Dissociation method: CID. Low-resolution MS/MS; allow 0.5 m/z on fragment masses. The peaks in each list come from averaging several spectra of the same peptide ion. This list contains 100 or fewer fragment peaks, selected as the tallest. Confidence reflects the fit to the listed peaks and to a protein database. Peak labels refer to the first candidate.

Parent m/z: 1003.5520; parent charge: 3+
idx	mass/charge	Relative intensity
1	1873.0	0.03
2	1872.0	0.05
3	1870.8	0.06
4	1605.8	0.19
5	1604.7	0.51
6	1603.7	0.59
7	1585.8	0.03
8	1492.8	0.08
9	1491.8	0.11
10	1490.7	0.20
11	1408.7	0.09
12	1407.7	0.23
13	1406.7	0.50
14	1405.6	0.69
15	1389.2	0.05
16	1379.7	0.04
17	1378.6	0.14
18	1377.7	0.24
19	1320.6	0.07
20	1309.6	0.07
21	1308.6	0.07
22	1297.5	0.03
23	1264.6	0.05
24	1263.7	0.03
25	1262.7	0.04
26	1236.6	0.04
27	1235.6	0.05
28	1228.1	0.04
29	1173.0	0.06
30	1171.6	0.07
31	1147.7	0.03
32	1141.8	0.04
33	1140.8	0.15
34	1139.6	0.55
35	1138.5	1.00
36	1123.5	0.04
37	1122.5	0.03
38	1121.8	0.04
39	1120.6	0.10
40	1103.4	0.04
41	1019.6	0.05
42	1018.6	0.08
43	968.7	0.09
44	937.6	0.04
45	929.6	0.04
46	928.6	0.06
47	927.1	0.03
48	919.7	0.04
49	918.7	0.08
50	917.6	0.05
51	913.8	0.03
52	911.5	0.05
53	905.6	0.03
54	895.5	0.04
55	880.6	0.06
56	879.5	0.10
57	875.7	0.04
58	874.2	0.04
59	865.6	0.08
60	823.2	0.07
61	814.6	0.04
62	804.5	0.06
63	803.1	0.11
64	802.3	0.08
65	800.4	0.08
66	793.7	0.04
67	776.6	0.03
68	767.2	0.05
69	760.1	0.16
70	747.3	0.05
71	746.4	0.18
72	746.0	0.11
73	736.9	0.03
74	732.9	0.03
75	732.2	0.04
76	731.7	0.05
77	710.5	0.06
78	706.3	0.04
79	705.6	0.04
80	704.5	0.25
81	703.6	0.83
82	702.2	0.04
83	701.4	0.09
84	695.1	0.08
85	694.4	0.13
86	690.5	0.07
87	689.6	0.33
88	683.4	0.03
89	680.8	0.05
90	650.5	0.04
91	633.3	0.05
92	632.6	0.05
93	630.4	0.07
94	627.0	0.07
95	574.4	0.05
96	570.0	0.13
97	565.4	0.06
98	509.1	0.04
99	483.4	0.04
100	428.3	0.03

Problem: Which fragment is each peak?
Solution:
428.3: y4
630.4: y6 +TT
701.4: y7 +A
800.4: y8 +V
1138.5: y11 +PIQ
570.0: y11++
1308.6: y13 +GL
1405.6: y14 +P
703.6: y14++
760.1: y15++ +L
1171.6: y22++
1228.1: y23++ +L
1320.6: y25++ +NA
918.7: y26+++ +I
804.5: b8
917.6: b9 +L
1018.6: b10 +T
1147.7: b11 +E
1262.7: b12 +D
689.6: b13++ +D
1490.7: b14 +I
746.0: b14++
1603.7: b15 +L
802.3: b15++
879.5: b17++ +PG
1870.8: b18 +L
1120.6: y11-H2O
694.4: y14-H2O++
1585.8: b15-H2O
1377.7: b13 or y26++
1019.6: b10 iso1
1139.6: y11 iso1
1309.6: y13 iso1
1406.7: y14 iso1
1491.8: b14 iso1
1604.7: b15 iso1
1872.0: b18 iso1

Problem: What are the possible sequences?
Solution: AAIINALHLTEDDILPGLPIQVATTGHSK - 0.99

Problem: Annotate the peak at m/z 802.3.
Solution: The ion at m/z 802.3 is b15++, corresponding to the first 15 residues (AAIINALHLTEDDIL), charge 2+.

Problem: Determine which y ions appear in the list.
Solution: y4, y6, y7, y8, y11, y13, y14, y15, y22, y23, y25 and y26.

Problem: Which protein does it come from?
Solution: Uncharacterized isomerase YddE (yddE, P37757), residues 135 to 163.

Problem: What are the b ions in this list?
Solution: b8, b9, b10, b11, b12, b13, b14, b15, b17 and b18.